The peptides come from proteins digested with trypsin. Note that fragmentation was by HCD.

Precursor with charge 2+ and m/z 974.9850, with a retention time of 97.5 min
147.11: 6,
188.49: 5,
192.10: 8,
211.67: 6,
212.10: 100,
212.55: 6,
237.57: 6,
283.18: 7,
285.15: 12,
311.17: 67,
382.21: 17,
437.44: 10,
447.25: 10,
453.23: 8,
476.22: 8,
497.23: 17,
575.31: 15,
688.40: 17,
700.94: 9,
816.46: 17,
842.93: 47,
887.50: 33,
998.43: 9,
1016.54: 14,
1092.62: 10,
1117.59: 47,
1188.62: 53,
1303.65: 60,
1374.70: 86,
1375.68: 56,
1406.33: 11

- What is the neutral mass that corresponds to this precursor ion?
  M = (m/z − 1.00728) × 2 = 1947.955 Da.

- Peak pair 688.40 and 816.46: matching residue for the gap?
  The gap is 128.06, which matches glutamine (Q), residue mass 128.06.

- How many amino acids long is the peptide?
  18 residues long.

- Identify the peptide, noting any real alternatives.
  YTPNVADATEAQIQQATK, 0.99

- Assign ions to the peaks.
  y1 at 147.11, internal PN at 212.10, internal NVA at 285.15, internal PNV at 311.17, internal PNVA at 382.21, y4 at 447.25, b4 at 476.22, internal PNVAD at 497.23, y5 at 575.31, y6 at 688.40, y7 at 816.46, y16^2 at 842.93, y8 at 887.50, y9 at 1016.54, y10 at 1117.59, y11 at 1188.62, y12 at 1303.65, y13 at 1374.70

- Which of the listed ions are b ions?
  b4.

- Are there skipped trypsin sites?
  No, none.

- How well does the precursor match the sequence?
  From the calculated m/z, 974.9842, an error of +0.9 ppm follows.